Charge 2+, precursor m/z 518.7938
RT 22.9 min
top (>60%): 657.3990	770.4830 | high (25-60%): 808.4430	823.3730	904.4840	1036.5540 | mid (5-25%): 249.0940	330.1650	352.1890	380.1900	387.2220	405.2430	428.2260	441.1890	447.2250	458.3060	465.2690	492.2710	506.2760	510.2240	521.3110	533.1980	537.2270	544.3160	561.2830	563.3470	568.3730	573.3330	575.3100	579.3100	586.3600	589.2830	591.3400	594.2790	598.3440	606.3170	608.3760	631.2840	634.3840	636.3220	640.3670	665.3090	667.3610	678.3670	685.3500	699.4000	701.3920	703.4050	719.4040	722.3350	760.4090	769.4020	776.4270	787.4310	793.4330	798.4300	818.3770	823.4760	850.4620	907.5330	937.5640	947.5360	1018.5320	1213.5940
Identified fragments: y4 458.3060; y5 +Q 586.3600; y6 +A 657.3990; y7 +I 770.4830; y8 +H 907.5330; b3 +EHI 380.1900; y6-NH3 640.3670; b2-H2O 249.0940; b5-H2O 561.2830; a3 352.1890
Peptide candidates:
1) EHIAQGLRL	near certain
Elemental formula: C45H77N15O13
Explained intensity: 33%
Bonds covered: 5 of 8
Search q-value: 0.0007
Protein's organism: Homo sapiens
Measured neutral mass: 1035.573 Da

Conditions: Species sampled: Homo sapiens. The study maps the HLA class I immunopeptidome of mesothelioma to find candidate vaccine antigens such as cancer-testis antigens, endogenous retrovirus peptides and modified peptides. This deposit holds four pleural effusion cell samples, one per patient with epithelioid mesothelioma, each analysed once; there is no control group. The sample: material: pleural effusion cells; clinical group: epithelioid malignant pleural mesothelioma; extract: HLA class I peptides (W6/32 immunoprecipitation). No protease digestion was performed before the peptides were measured. The instrument in this experiment was Bruker Daltonics timsTOF series.